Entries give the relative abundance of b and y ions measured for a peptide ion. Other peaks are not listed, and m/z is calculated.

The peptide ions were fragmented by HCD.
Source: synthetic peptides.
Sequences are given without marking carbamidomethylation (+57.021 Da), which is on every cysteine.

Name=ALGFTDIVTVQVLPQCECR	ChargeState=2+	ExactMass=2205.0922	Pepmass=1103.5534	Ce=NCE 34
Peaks
175.119; 446 (y1) | 185.128; 153 (b2) | 242.150; 166 (b3) | 335.150; 109 (y2) | 490.266; 97 (b5) | 605.293; 174 (b6)
718.377; 91 (b7) | 817.445; 77 (b8) | 849.334; 999 (y6) | 962.418; 376 (y7) | 1189.545; 444 (y9) | 1288.614; 122 (y10)
1389.661; 393 (y11) | 1488.730; 284 (y12)
$$$$

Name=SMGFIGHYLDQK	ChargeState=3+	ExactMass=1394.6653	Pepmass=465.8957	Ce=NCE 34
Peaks
138.089; 47 (y2^2+) | 147.113; 628 (y1) | 219.080; 421 (b2) | 275.171; 645 (y2) | 276.101; 105 (b3) | 390.198; 356 (y3)
402.206; 278 (y6^2+) | 430.717; 271 (y7^2+) | 487.259; 178 (y8^2+) | 503.282; 299 (y4) | 589.304; 252 (y10^2+) | 666.346; 652 (y5)
803.405; 307 (y6) | 860.426; 999 (y7) | 973.510; 308 (y8)
$$$$

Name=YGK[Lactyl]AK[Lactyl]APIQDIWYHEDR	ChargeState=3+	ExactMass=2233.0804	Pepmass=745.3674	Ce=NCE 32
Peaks
175.119; 353 (y1) | 211.108; 32 (b3^2+) | 221.092; 61 (b2) | 278.627; 74 (y4^2+) | 290.146; 237 (y2) | 360.159; 70 (y5^2+)
382.203; 35 (b6^2+) | 419.188; 124 (y3) | 421.208; 999 (b3) | 453.199; 112 (y6^2+) | 492.245; 215 (b4) | 509.741; 110 (y7^2+)
556.247; 408 (y4) | 608.814; 40 (b10^2+) | 631.283; 98 (y9^2+) | 665.356; 31 (b11^2+) | 687.826; 28 (y10^2+) | 692.361; 86 (b5)
719.311; 338 (y5) | 736.352; 565 (y11^2+) | 763.398; 262 (b6) | 771.870; 498 (y12^2+) | 860.451; 14 (b7) | 871.928; 7 (y13^2+)
905.390; 578 (y6) | 907.447; 52 (y14^2+) | 908.457; 72 (b14^2+) | 1018.474; 230 (y7) | 1101.594; 36 (b9) | 1133.501; 207 (y8)
1261.560; 313 (y9) | 1374.644; 73 (y10) | 1471.696; 189 (y11) | 1542.734; 9 (y12)
$$$$

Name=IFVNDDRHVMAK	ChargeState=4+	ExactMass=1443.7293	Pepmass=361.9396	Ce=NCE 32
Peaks
147.113; 251 (y1) | 218.150; 221 (y2) | 224.633; 7 (y4^2+) | 247.811; 6 (y6^3+) | 261.160; 66 (b2) | 286.153; 74 (y7^3+)
293.163; 5 (y5^2+) | 349.190; 157 (y3) | 360.228; 9 (b3) | 371.213; 65 (y6^2+) | 395.533; 71 (y10^3+) | 428.727; 207 (y7^2+)
444.556; 112 (y11^3+) | 448.259; 42 (y4) | 474.271; 2 (b4) | 486.240; 126 (y8^2+) | 499.246; 2 (b8^2+) | 543.261; 999 (y9^2+)
585.318; 7 (y5) | 589.298; 35 (b5) | 592.796; 322 (y10^2+) | 704.325; 1 (b6) | 741.419; 12 (y6) | 856.446; 5 (y7)
860.426; 1 (b7) | 971.473; 6 (y8) | 1085.516; 3 (y9)
$$$$

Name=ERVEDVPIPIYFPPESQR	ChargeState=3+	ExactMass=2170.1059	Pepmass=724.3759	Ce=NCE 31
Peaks
175.119; 289 (y1) | 308.656; 146 (y5^2+) | 357.182; 628 (y6^2+) | 390.210; 38 (y3) | 518.277; 228 (b9^2+) | 519.252; 92 (y4)
574.819; 144 (b10^2+) | 616.305; 120 (y5) | 629.289; 321 (b5) | 713.358; 999 (y6) | 728.357; 389 (b6) | 825.410; 111 (b7)
860.426; 552 (y7) | 938.494; 838 (b8) | 1023.489; 654 (y8) | 1035.547; 96 (b9) | 1136.573; 72 (y9) | 1148.631; 154 (b10)
1233.626; 617 (y10)
$$$$

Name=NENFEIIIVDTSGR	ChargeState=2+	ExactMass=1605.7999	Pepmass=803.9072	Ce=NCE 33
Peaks
175.119; 86 (y1) | 232.140; 24 (y2) | 244.093; 516 (b2) | 319.172; 44 (y3) | 358.136; 289 (b3) | 420.220; 445 (y4)
505.204; 165 (b4) | 535.247; 251 (y5) | 634.247; 110 (b5) | 634.315; 377 (y6) | 747.331; 50 (b6) | 747.400; 673 (y7)
860.484; 999 (y8) | 973.568; 666 (y9) | 1102.610; 587 (y10) | 1249.679; 310 (y11) | 1288.642; 9 (b11) | 1363.722; 222 (y12)
$$$$

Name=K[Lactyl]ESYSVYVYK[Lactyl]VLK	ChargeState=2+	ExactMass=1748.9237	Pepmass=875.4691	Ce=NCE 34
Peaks
147.113; 275 (y1) | 260.197; 219 (y2) | 330.166; 926 (b2) | 359.265; 209 (y3) | 417.198; 999 (b3) | 559.381; 389 (y4)
580.261; 49 (b4) | 722.445; 467 (y5) | 821.513; 229 (y6) | 984.576; 577 (y7) | 1083.645; 187 (y8) | 1170.677; 390 (y9)
1333.740; 206 (y10) | 1420.772; 446 (y11) | 1549.815; 128 (y12)
$$$$